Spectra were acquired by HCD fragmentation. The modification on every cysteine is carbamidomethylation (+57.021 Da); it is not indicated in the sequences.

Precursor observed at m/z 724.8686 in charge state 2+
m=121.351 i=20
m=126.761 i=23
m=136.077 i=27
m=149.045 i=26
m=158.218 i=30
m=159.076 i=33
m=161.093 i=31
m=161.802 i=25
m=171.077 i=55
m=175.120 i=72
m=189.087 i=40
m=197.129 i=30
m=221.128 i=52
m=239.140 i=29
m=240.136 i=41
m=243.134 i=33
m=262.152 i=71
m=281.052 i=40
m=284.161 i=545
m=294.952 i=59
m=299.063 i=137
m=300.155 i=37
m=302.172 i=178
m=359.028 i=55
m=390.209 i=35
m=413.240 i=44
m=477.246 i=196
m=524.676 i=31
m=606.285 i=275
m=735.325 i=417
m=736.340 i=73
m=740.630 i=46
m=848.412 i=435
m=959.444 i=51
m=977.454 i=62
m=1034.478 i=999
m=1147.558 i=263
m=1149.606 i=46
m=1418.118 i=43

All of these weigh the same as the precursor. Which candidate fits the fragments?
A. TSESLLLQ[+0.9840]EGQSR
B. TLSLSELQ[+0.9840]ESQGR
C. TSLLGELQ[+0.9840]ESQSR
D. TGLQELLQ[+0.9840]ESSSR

TSLLGELQ[+0.9840]ESQSR, candidate C. The matched b and y ions number 4 for A, 4 for B, 12 for C and 3 for D.

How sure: 0.99
Interpreted peaks:
175.120: y_1
262.152: y_2
390.209: y_3
477.246: y_4
606.285: y_5
735.325: y_6
848.412: y_7
977.454: y_8
1034.478: y_9
1147.558: y_10
189.087: b_2
302.172: b_3
959.444: y_8-H2O
171.077: b_2-H2O
284.161: b_3-H2O
161.093: a_2
243.134: int EL
300.155: int LGE
413.240: int LLGE